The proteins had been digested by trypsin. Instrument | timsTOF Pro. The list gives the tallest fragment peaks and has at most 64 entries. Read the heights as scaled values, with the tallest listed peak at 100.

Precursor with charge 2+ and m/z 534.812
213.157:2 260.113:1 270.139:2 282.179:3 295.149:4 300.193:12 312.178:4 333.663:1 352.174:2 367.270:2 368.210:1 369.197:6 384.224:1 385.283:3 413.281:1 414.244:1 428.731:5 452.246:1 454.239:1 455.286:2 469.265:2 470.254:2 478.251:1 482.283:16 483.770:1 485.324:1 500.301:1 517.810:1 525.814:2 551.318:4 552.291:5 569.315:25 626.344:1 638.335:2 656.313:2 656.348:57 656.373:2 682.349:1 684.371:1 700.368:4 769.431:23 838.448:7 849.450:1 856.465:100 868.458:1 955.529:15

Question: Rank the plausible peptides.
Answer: LVSLSSIGHR (almost certain)

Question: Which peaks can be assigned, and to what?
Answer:
* 312.178 = y2
* 369.197 = y3
* 482.283 = y4
* 569.315 = y5
* 656.348 = y6
* 769.431 = y7
* 856.465 = y8
* 428.731 = y8²⁺
* 955.529 = y9
* 213.157 = b2
* 300.193 = b3
* 413.281 = b4
* 500.301 = b5
* 295.149 = y2-NH3
* 352.174 = y3-NH3
* 552.291 = y5-NH3
* 638.335 = y6-H2O
* 838.448 = y8-H2O
* 469.265 = y9-H2O²⁺
* 282.179 = b3-H2O
* 385.283 = a4
* 525.814 = precursor-H2O²⁺

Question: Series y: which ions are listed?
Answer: y2, y3, y4, y5, y6, y7, y8 and y9.

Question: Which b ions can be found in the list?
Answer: b2, b3, b4 and b5.

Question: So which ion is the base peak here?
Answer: The peak at m/z 856.465 is assigned to y8, which represents the last 8 residues (SLSSIGHR), charge 1+.